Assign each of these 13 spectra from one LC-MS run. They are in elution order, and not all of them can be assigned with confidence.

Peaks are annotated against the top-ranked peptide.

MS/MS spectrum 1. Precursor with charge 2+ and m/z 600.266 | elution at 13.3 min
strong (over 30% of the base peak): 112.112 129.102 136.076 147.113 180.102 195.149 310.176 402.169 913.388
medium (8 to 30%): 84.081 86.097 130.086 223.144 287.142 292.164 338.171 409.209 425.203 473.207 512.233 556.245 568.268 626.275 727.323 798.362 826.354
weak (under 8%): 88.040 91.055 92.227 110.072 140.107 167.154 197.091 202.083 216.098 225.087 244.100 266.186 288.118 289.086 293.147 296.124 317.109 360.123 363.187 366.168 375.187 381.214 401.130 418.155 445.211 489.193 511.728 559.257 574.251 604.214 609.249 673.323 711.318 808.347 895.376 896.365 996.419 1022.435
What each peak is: [(147.113, "y1"), (310.176, "y2"), (425.203, "y3"), (512.233, "y4"), (626.275, "y5"), (727.323, "y6"), (798.362, "y7"), (913.388, "y8"), (140.107, "b1"), (287.142, "b2"), (402.169, "b3"), (473.207, "b4"), (574.251, "b5"), (129.102, "y1-H2O"), (130.086, "y1-NH3"), (292.164, "y2-H2O"), (293.147, "y2-NH3"), (609.249, "y5-NH3"), (895.376, "y8-H2O"), (896.365, "y8-NH3"), (223.144, "b2-CH4SO"), (338.171, "b3-CH4SO"), (409.209, "b4-CH4SO"), (556.245, "b5-H2O"), (826.354, "b8-CH4SO"), (112.112, "a1"), (445.211, "a4"), (568.268, "prec-CH4SO 2+"), (202.083, "NS internal"), (216.098, "TN internal"), (288.118, "DAT internal"), (317.109, "NSD internal"), (418.155, "TNSD internal"), (84.081, "imm(K-NH3)"), (86.097, "imm(L/I)"), (88.040, "imm(D)"), (136.076, "imm(Y)")]
Plausible peptides: {"[Delta:H(2)C(2)]-LM[Oxidation]DATNSDYK": 0.90}

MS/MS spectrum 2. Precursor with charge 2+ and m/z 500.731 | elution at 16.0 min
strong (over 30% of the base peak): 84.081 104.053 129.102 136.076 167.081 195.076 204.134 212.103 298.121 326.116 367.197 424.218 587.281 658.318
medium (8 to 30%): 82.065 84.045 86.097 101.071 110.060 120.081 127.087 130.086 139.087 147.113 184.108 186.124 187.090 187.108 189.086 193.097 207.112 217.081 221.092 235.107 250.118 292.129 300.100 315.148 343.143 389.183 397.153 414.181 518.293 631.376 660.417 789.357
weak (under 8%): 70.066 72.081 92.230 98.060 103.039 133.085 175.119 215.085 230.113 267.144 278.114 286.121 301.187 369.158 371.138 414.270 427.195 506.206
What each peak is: [(147.113, "y1"), (204.134, "y2"), (367.197, "y3"), (424.218, "y4"), (587.281, "y5"), (658.318, "y6"), (789.357, "y7"), (212.103, "b2"), (343.143, "b3"), (414.181, "b4"), (129.102, "y1-H2O"), (130.086, "y1-NH3"), (186.124, "y2-H2O"), (187.108, "y2-NH3"), (195.076, "b2-NH3"), (326.116, "b3-NH3"), (397.153, "b4-NH3"), (127.087, "a1"), (184.108, "a2"), (315.148, "a3"), (193.097, "YG-CO internal"), (207.112, "AY-CO internal"), (221.092, "YG internal"), (235.107, "AY internal"), (278.114, "GYG internal"), (292.129, "AYG internal"), (84.045, "imm(Q-NH3)"), (84.081, "imm(K-NH3)"), (101.071, "imm(Q)"), (104.053, "imm(M)"), (136.076, "imm(Y)")]
Plausible peptides: {"[Delta:H(2)C(2)]-QGMAYGYGK": 0.85}

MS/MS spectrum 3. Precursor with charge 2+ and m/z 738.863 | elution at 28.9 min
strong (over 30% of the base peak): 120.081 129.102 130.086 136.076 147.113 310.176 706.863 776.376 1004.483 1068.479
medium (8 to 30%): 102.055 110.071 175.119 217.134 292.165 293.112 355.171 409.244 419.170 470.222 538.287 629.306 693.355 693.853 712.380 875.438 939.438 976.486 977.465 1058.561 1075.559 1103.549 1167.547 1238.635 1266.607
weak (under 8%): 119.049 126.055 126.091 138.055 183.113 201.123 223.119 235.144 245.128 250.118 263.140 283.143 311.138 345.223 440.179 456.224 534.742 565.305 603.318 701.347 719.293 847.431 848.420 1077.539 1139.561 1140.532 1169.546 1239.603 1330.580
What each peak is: [(147.113, "y1"), (310.176, "y2"), (409.244, "y3"), (538.287, "y4"), (701.347, "y5"), (848.420, "y6"), (1058.561, "y8"), (419.170, "b3"), (629.306, "b5"), (776.376, "b6"), (939.438, "b7"), (470.222, "b7 2+"), (1068.479, "b8"), (534.742, "b8 2+"), (1167.547, "b9"), (129.102, "y1-H2O"), (130.086, "y1-NH3"), (292.165, "y2-H2O"), (355.171, "b3-CH4SO"), (565.305, "b5-CH4SO"), (712.380, "b6-CH4SO"), (875.438, "b7-CH4SO"), (1004.483, "b8-CH4SO"), (1103.549, "b9-CH4SO"), (1266.607, "b10-CH4SO"), (706.863, "prec-CH4SO 2+"), (235.144, "VY-CO internal"), (263.140, "VY internal"), (283.143, "FY-CO internal"), (293.112, "YE internal"), (311.138, "FY internal"), (440.179, "FYE internal"), (102.055, "imm(E)"), (120.081, "imm(F)"), (136.076, "imm(Y)")]
Plausible peptides: {"M[Oxidation]RDPIFYEVYK": 0.99}
Specificity: one end was not made by the enzyme

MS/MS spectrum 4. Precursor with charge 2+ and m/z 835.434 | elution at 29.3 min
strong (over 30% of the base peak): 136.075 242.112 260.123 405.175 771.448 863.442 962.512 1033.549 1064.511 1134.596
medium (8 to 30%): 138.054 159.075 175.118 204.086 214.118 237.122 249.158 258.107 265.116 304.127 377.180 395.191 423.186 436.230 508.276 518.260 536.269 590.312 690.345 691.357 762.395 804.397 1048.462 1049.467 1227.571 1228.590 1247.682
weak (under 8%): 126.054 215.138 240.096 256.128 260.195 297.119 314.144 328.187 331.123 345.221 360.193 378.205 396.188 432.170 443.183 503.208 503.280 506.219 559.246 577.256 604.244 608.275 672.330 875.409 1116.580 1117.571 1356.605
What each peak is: [(260.195, "y2"), (503.280, "y4"), (590.312, "y5"), (691.357, "y6"), (762.395, "y7"), (863.442, "y8"), (962.512, "y9"), (1033.549, "y10"), (1134.596, "y11"), (1247.682, "y12"), (159.075, "b2"), (260.123, "b3"), (423.186, "b4"), (536.269, "b5"), (508.276, "y10-H2O 2+"), (1116.580, "y11-H2O"), (1117.571, "y11-NH3"), (242.112, "b3-H2O"), (405.175, "b4-H2O"), (518.260, "b5-H2O"), (690.345, "b7-H2O"), (395.191, "a4"), (215.138, "IT internal"), (237.122, "TY-CO internal"), (265.116, "TY internal"), (331.123, "SNE internal"), (432.170, "TSNE internal"), (136.075, "imm(Y)")]
Plausible peptides: {"TGTYITAVTATSNEIK": 0.99}
Specificity: one end was not made by the enzyme

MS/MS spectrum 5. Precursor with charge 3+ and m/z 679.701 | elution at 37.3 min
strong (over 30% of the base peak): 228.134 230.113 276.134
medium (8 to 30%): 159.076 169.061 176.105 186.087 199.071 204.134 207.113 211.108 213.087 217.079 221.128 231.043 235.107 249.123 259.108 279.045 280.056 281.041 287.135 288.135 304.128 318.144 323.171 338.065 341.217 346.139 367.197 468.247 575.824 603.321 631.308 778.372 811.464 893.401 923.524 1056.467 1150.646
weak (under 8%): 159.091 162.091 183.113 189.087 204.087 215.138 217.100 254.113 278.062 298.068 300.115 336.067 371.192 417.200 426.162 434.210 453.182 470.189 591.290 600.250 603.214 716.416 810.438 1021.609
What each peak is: [(230.113, "y2"), (228.134, "b2"), (341.217, "b3"), (811.464, "b7"), (1021.609, "b9"), (1150.646, "b10"), (575.824, "b10 2+"), (213.087, "y2-NH3"), (211.108, "b2-NH3"), (417.200, "TSEV internal")]
Plausible peptides: {"VQILDKNPIEITSEVQPN": 0.90}
Specificity: one end was not made by the enzyme

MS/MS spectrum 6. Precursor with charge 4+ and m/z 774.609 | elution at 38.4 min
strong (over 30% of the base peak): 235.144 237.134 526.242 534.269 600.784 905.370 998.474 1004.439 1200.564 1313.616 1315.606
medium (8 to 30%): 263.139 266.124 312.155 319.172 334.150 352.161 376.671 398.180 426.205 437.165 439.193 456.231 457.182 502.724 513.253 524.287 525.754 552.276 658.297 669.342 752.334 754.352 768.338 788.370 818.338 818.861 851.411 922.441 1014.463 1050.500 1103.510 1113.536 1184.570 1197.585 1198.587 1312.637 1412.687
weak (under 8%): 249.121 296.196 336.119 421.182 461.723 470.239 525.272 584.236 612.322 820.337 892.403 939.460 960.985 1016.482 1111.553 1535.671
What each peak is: [(319.172, "y3"), (456.231, "y4"), (513.253, "y5"), (612.322, "y6"), (669.342, "y7"), (818.338, "y8"), (905.370, "y9"), (1004.439, "y10"), (502.724, "y10 2+"), (1103.510, "y11"), (1200.564, "y12"), (600.784, "y12 2+"), (658.297, "y13 2+"), (1535.671, "y15"), (768.338, "y15 2+"), (818.861, "y16 2+"), (892.403, "y17 2+"), (263.139, "b2"), (788.370, "b6"), (1014.463, "b8"), (1113.536, "b9"), (1184.570, "b10"), (1312.637, "b11"), (235.144, "a2"), (249.121, "FT internal"), (266.124, "HQ internal"), (296.196, "PVV internal"), (312.155, "DPV internal"), (336.119, "GYD internal"), (398.180, "PYH internal"), (437.165, "TGYD internal"), (526.242, "PYHQ internal"), (752.334, "PYHQPE internal")]
Plausible peptides: {"VYPYHQPEVAQFTGYDPVVSC[+45.9877]GVGHGSR": 0.90}

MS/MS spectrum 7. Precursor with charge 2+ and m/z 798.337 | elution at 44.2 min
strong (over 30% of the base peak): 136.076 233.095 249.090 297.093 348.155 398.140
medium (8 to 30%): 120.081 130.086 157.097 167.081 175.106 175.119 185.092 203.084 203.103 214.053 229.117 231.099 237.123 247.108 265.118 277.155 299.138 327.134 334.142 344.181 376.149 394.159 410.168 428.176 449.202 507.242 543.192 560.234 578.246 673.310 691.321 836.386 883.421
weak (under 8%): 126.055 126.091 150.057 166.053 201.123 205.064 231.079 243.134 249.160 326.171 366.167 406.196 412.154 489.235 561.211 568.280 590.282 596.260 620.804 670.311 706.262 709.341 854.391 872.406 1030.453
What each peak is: [(166.053, "y1"), (297.093, "y2"), (398.140, "y3"), (561.211, "y4"), (203.103, "b2"), (366.167, "b3"), (596.260, "b5"), (709.341, "b6"), (872.406, "b7"), (233.095, "y2-CH4SO"), (334.142, "y3-CH4SO"), (543.192, "y4-H2O"), (706.262, "y5-H2O"), (185.092, "b2-H2O"), (348.155, "b3-H2O"), (449.202, "b4-H2O"), (578.246, "b5-H2O"), (691.321, "b6-H2O"), (854.391, "b7-H2O"), (175.106, "a2"), (231.099, "TE internal"), (237.123, "TY-CO internal"), (243.134, "EL internal"), (247.108, "TY-H2O internal"), (249.160, "LY-CO internal"), (265.118, "TY internal"), (277.155, "LY internal"), (299.138, "YY-CO internal"), (326.171, "TEL-H2O internal"), (327.134, "YY internal"), (344.181, "TEL internal"), (376.149, "YTE-H2O internal"), (394.159, "YTE internal"), (406.196, "ELY internal"), (507.242, "YTEL internal"), (136.076, "imm(Y)")]
Plausible peptides: {"TTYTELYYYTMM[Oxidation]": 0.85, "TTYTELYYYTM[Oxidation]M": 0.15}
Positional isomers that this scan does not fully resolve.
Specificity: one end was not made by the enzyme

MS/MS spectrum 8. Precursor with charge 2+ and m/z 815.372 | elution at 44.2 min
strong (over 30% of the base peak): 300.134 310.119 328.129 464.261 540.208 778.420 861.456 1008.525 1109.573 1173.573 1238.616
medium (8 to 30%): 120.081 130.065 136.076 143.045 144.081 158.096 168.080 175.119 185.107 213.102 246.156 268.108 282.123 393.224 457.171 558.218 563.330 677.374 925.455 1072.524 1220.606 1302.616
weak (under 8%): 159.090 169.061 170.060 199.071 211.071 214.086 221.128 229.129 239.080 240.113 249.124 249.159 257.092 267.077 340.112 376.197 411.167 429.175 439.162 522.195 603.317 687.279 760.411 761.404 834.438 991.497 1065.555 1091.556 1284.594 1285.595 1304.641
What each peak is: [(175.119, "y1"), (246.156, "y2"), (393.224, "y3"), (464.261, "y4"), (563.330, "y5"), (677.374, "y6"), (778.420, "y7"), (925.455, "y8"), (1072.524, "y9"), (1173.573, "y10"), (1302.616, "y11"), (328.129, "b2"), (457.171, "b3"), (558.218, "b4"), (229.129, "y2-NH3"), (376.197, "y3-NH3"), (760.411, "y7-H2O"), (861.456, "y8-CH4SO"), (1008.525, "y9-CH4SO"), (1109.573, "y10-CH4SO"), (1238.616, "y11-CH4SO"), (1284.594, "y11-H2O"), (1285.595, "y11-NH3"), (310.119, "b2-H2O"), (439.162, "b3-H2O"), (540.208, "b4-H2O"), (687.279, "b5-H2O"), (300.134, "a2"), (429.175, "a3"), (221.128, "TF-CO internal"), (249.124, "TF internal"), (120.081, "imm(F)"), (159.090, "imm(W)")]
Plausible peptides: {"[Delta:H(2)C(2)]-DWETFM[Oxidation]TNVAFAR": 0.80}

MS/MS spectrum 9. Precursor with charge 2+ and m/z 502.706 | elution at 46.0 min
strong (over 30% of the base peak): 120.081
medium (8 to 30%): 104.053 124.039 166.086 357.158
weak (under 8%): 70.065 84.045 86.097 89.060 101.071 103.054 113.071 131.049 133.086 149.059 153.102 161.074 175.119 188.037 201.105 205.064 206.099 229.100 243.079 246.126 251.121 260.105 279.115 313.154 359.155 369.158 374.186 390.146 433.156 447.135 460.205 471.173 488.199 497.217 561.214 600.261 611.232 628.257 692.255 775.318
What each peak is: [(166.086, "y1"), (313.154, "y2"), (205.064, "b2"), (433.156, "b4"), (561.214, "b5"), (692.255, "b6"), (369.158, "b4-CH4SO"), (497.217, "b5-CH4SO"), (628.257, "b6-CH4SO"), (201.105, "PM-CO internal"), (229.100, "PM internal"), (251.121, "MF-CO internal"), (260.105, "MQ internal"), (279.115, "MF internal"), (357.158, "PMQ internal"), (488.199, "PMQM internal"), (70.065, "imm(P)"), (84.045, "imm(Q-NH3)"), (101.071, "imm(Q)"), (104.053, "imm(M)"), (120.081, "imm(F)")]
Plausible peptides: {"GM[Oxidation]PMQMFF": 0.98}
Specificity: one end was not made by the enzyme

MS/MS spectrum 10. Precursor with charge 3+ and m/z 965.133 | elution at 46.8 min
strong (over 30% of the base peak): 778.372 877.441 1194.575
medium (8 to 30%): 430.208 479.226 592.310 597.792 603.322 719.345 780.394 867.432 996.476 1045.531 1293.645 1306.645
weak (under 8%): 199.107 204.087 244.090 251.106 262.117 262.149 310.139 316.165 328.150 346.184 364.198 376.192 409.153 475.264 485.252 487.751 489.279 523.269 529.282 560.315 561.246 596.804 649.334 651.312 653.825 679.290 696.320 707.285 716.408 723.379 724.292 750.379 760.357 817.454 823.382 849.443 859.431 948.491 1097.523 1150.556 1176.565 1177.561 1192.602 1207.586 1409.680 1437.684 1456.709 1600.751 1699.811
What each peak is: [(489.279, "y4"), (560.315, "y5"), (723.379, "y6"), (780.394, "y7"), (867.432, "y8"), (996.476, "y9"), (1097.523, "y10"), (1194.575, "y11"), (597.792, "y11 2+"), (1293.645, "y12"), (1456.709, "y13"), (364.198, "b3"), (479.226, "b4"), (592.310, "b5"), (649.334, "b6"), (778.372, "b7"), (877.441, "b8"), (487.751, "b9 2+"), (1045.531, "b10"), (523.269, "b10 2+"), (1192.602, "b11"), (596.804, "b11 2+"), (1306.645, "b12"), (653.825, "b12 2+"), (1437.684, "b13"), (719.345, "b13 2+"), (1600.751, "b14"), (1699.811, "b15"), (1176.565, "y11-H2O"), (346.184, "b3-H2O"), (316.165, "b6-H2O 2+"), (760.357, "b7-H2O"), (859.431, "b8-H2O"), (750.379, "a7"), (849.443, "a8"), (1409.680, "a13"), (199.107, "PT internal"), (262.117, "FN internal"), (310.139, "PTE-H2O internal"), (328.150, "PTE internal"), (409.153, "NMY internal"), (430.208, "PAFN internal"), (561.246, "PAFNM internal"), (1177.561, "y11-H2O isotope")]
Plausible peptides: {"[Delta:H(2)C(2)]-LSHDLGEVPAFNMYVPTESGYASNLR": 0.85}

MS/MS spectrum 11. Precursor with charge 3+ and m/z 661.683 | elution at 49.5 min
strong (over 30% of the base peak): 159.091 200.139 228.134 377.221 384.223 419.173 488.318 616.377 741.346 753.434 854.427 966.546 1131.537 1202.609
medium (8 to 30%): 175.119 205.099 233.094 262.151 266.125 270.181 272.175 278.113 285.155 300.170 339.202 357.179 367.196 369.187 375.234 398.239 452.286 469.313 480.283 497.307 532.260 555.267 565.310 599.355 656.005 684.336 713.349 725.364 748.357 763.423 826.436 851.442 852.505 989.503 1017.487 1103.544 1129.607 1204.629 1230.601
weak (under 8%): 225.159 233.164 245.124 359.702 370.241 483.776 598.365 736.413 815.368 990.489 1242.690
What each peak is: [(175.119, "y1"), (262.151, "y2"), (375.234, "y3"), (488.318, "y4"), (616.377, "y5"), (753.434, "y6"), (377.221, "y6 2+"), (852.505, "y7"), (966.546, "y8"), (483.776, "y8 2+"), (1129.607, "y9"), (565.310, "y9 2+"), (1242.690, "y10"), (369.187, "b3"), (555.267, "b4"), (741.346, "b5"), (854.427, "b6"), (1017.487, "b7"), (1131.537, "b8"), (1230.601, "b9"), (684.336, "b10 2+"), (748.357, "b11 2+"), (245.124, "y2-NH3"), (598.365, "y5-H2O"), (599.355, "y5-NH3"), (736.413, "y6-NH3"), (713.349, "a5"), (826.436, "a6"), (989.503, "a7"), (1103.544, "a8"), (1202.609, "a9"), (656.005, "prec-NH3 3+"), (266.125, "HQ internal"), (272.175, "WL-CO internal"), (278.113, "YN internal"), (300.170, "WL internal"), (159.091, "imm(W)")]
Plausible peptides: {"[Delta:H(2)C(2)]-RGEWWLYNVHQLLSR": 0.55}

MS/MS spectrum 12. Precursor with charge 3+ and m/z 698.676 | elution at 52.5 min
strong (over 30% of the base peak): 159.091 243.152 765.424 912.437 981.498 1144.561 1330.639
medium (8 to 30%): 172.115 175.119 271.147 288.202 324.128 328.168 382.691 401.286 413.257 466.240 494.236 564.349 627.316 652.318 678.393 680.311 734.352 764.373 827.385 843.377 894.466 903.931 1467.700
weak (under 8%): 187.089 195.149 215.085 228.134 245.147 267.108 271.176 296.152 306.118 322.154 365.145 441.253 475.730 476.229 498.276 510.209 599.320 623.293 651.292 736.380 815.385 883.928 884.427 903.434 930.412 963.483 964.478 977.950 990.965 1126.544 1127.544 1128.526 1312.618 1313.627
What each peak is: [(175.119, "y1"), (288.202, "y2"), (401.286, "y3"), (564.349, "y4"), (678.393, "y5"), (765.424, "y6"), (894.466, "y7"), (981.498, "y8"), (1144.561, "y9"), (1330.639, "y10"), (1467.700, "y11"), (734.352, "y11 2+"), (827.385, "y13 2+"), (883.928, "y14 2+"), (912.437, "y15 2+"), (977.950, "y16 2+"), (271.147, "b2"), (328.168, "b3"), (441.253, "b4"), (498.276, "b5"), (627.316, "b6"), (764.373, "b7"), (382.691, "b7 2+"), (475.730, "b8 2+"), (271.176, "y2-NH3"), (963.483, "y8-H2O"), (964.478, "y8-NH3"), (1126.544, "y9-H2O"), (1127.544, "y9-NH3"), (1312.618, "y10-H2O"), (903.434, "y15-H2O 2+"), (903.931, "y15-NH3 2+"), (243.152, "a2"), (413.257, "a4"), (599.320, "a6"), (736.380, "a7"), (228.134, "GLG internal"), (267.108, "EH internal"), (306.118, "GEH-H2O internal"), (324.128, "GEH internal"), (365.145, "SNY internal"), (510.209, "GEHW internal"), (159.091, "imm(W)"), (884.427, "y14 2+ isotope"), (1313.627, "y10-H2O isotope")]
Plausible peptides: {"[Delta:H(2)C(2)]-LMGLGEHWYSESNYILR": 0.75}

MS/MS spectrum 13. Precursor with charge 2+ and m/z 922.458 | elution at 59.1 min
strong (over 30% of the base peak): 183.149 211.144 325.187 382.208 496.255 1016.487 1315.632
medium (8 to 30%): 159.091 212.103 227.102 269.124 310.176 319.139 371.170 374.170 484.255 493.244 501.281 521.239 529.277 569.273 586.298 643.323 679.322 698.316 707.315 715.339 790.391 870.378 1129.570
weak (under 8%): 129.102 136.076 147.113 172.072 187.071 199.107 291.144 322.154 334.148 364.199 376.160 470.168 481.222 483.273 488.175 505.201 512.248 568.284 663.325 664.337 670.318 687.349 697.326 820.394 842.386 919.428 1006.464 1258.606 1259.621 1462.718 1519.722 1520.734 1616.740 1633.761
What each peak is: [(147.113, "y1"), (310.176, "y2"), (496.255, "y3"), (643.323, "y4"), (790.391, "y5"), (919.428, "y6"), (1016.487, "y7"), (1129.570, "y8"), (1258.606, "y9"), (1315.632, "y10"), (1519.722, "y12"), (1633.761, "y13"), (211.144, "b2"), (325.187, "b3"), (382.208, "b4"), (529.277, "b5"), (586.298, "b6"), (715.339, "b7"), (129.102, "y1-H2O"), (1616.740, "y13-NH3"), (364.199, "b4-H2O"), (512.248, "b5-NH3"), (568.284, "b6-H2O"), (569.273, "b6-NH3"), (697.326, "b7-H2O"), (698.316, "b7-NH3"), (183.149, "a2"), (501.281, "a5"), (687.349, "a7"), (172.072, "NG internal"), (187.071, "GE internal"), (199.107, "PE-CO internal"), (227.102, "PE internal"), (319.139, "NGF internal"), (374.170, "PEF internal"), (376.160, "NGFG internal"), (481.222, "FFW internal"), (521.239, "PEFF internal"), (707.315, "PEFFW internal"), (870.378, "PEFFWY internal"), (136.076, "imm(Y)"), (159.091, "imm(W)"), (1520.734, "y12 isotope")]
Plausible peptides: {"[Delta:H(2)C(2)]-LANGFGEIPEFFWYK": 0.80}

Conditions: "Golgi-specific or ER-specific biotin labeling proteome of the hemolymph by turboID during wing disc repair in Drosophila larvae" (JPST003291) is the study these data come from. The sample under study is from Drosophila melanogaster. The study asks which fat body-derived humoral proteins, secreted through the Golgi, support wing imaginal disc repair in Drosophila larvae. Golgi-targeted (Mgat2-V5-TurboID), ER-targeted (BirA*G3-ER) or cytosolic (V5-TurboID) biotin ligases were expressed in the fat body. Biotinylated hemolymph proteins were profiled at 0 h and 6 h after genetic wing disc ablation, or without ablation, in three biological replicates. Sample conditions: material: larval hemolymph; genotype: fat body Mgat2-V5-TurboID (Golgi-targeted); treatment: wing disc ablation. The digestion used trypsin. Instrument and fragmentation method: Q Exactive, HCD.